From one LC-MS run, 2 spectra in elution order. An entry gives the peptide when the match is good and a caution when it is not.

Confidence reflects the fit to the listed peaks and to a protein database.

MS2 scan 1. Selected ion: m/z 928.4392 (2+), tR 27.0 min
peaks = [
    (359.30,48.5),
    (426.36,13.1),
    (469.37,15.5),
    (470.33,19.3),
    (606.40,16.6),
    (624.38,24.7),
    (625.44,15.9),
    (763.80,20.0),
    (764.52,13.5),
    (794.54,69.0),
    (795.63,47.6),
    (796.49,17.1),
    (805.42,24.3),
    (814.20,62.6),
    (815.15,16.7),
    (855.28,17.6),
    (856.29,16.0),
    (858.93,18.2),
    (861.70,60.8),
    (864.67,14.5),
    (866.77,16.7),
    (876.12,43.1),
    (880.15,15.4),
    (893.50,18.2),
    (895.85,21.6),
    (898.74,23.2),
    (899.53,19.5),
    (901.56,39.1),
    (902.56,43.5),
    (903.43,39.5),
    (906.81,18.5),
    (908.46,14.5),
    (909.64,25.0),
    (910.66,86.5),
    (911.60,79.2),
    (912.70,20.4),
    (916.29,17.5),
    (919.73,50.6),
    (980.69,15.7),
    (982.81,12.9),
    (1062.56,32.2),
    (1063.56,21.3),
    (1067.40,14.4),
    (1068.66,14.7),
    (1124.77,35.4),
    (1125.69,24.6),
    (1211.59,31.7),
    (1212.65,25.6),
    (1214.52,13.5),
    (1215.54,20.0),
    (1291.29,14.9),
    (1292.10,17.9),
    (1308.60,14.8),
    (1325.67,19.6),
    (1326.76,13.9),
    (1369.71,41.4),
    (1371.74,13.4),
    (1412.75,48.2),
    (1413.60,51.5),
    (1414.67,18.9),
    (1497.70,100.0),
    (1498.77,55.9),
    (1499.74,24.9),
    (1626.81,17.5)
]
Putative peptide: TQTISNSGSAN[+0.9840]GIHQPDK, probability 95%
Molecular formula: C75H122N24O31; Cleavages seen: 11 of 17; Measured neutral mass: 1854.864 Da; Order not fixed by the main ion series: T1-Q2, T3-I4, G8-S9, G12-I13, P16-K18
Marked peaks: b15 1497.70, y7 794.54, y16 2+ 814.20, b15 isotope 1498.77, y14 isotope 1413.60, precursor-H2O 2+ 919.73, y3 359.30, y14 1412.75, b14 1369.71, y11 1124.77, b11 1062.56, y12 1211.59, y12 isotope 1212.65, y8 909.64, y5 624.38, y11 isotope 1125.69, b11 isotope 1063.56, b13-NH3 1215.54, y13 1325.67, y4-NH3 470.33, y16 1626.81, y5-H2O or y12 2+ 606.40, y9 980.69, y4-H2O 469.37, y13 isotope 1326.76, b4-H2O 426.36

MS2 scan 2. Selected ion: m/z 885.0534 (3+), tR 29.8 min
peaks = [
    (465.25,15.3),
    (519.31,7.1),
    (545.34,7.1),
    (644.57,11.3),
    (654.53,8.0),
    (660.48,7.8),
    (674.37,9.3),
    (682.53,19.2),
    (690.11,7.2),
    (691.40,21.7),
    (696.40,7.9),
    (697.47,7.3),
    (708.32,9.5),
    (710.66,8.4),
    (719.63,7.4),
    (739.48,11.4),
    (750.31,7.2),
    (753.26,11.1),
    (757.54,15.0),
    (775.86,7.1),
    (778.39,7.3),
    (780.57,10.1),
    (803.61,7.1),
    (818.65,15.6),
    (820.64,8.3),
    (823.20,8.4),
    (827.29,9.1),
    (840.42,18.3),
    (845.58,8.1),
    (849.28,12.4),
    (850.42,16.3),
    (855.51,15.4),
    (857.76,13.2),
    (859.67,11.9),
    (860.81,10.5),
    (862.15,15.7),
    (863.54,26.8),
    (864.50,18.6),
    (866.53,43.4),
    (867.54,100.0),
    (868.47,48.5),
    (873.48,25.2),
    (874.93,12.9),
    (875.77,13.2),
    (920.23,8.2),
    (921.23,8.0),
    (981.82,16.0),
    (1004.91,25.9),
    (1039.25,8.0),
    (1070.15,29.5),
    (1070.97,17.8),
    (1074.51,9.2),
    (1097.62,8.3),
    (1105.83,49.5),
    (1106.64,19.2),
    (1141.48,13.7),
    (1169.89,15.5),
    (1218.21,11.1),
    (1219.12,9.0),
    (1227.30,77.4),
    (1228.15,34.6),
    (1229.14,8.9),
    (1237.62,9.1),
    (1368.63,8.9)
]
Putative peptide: AQDGAAMEM[+15.9949]QPLKSEEGGDGDEKDK as its M+1 isotope, probability 45% or AQDGAAM[+15.9949]EMQPLKSEEGGDGDEKDK as its M+1 isotope, probability 30% or AQDGAAMEM[+15.9949]Q[+0.9840]PLKSEEGGDGDEKDK, probability 25%
Organism: Mus musculus; Measured neutral mass: 2652.138 Da (M+1 peak)
Marked peaks, taking the likeliest candidate: y23 2+ 1227.30, y20 2+ 1105.83, y16 2+ 866.53, y19 2+ 1070.15, y8 863.54, y18 2+ 1004.91, y6 691.40, y8 isotope 864.50, b19 2+ 981.82, y23 3+ 818.65, y22 2+ 1169.89, y21 2+ 1141.48, y6-NH3 674.37, y9 920.23, y4 519.31

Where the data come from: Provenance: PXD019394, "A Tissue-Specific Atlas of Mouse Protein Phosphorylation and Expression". The material is from Mus musculus. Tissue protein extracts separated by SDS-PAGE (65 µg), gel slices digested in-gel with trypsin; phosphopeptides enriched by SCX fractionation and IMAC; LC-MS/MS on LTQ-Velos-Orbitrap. Sample details: run type: fraction series; material: brain; extract: whole proteome, in-gel tryptic digest; fraction: 4. The protease used was trypsin. These are CID spectra. Fragments were measured at unit resolution, so match them within 0.5 m/z.